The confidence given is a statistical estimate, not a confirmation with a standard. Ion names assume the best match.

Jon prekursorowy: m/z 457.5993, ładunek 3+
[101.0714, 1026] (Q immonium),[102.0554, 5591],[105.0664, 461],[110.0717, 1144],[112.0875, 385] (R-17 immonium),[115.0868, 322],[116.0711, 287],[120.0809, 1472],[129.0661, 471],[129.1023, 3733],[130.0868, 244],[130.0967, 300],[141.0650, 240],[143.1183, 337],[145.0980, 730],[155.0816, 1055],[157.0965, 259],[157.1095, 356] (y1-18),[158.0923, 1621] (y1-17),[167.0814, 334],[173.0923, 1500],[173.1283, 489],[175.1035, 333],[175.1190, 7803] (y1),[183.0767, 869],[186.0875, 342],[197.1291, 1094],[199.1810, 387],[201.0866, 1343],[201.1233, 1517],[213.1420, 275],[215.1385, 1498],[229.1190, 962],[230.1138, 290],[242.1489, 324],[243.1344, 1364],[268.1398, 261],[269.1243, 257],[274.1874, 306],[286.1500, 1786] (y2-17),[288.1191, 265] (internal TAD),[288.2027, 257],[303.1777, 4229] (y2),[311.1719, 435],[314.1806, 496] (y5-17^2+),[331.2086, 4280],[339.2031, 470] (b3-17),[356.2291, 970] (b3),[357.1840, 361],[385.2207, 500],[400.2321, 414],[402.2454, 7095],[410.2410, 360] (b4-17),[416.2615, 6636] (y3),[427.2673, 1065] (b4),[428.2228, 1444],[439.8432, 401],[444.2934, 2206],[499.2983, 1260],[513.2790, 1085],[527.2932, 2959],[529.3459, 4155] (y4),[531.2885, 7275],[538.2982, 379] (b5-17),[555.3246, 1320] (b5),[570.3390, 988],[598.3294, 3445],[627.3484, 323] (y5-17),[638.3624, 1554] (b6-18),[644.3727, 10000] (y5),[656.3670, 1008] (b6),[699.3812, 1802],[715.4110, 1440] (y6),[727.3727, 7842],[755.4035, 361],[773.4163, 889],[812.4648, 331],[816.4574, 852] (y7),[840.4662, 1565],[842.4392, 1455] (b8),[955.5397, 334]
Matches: {"KLNAQTADLLQR": 0.90}
Modifications: none; Molecular formula: C58H103N19O19; Calculated monoisotopic mass: 1369.7678 Da; Precursor error: +6.1 ppm; Matched intensity: 39%; Neutral mass: 1369.776 Da
Probably co-isolated: AREAVAELEAGVR (3+), giving y2 274.19, y3 331.21, y4 402.25, b4 428.22, b5 527.29, y5 531.29, b6 598.33, b7 727.37, y7 773.42

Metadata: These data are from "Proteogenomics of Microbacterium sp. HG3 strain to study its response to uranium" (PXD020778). Sample species: Microbacterium sp. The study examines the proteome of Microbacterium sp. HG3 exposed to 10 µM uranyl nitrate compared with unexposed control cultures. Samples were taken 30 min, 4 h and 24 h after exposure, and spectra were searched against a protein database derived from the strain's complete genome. Sample conditions: strain: HG3. The peptides result from digestion with trypsin. Instrument of acquisition: Q Exactive HF.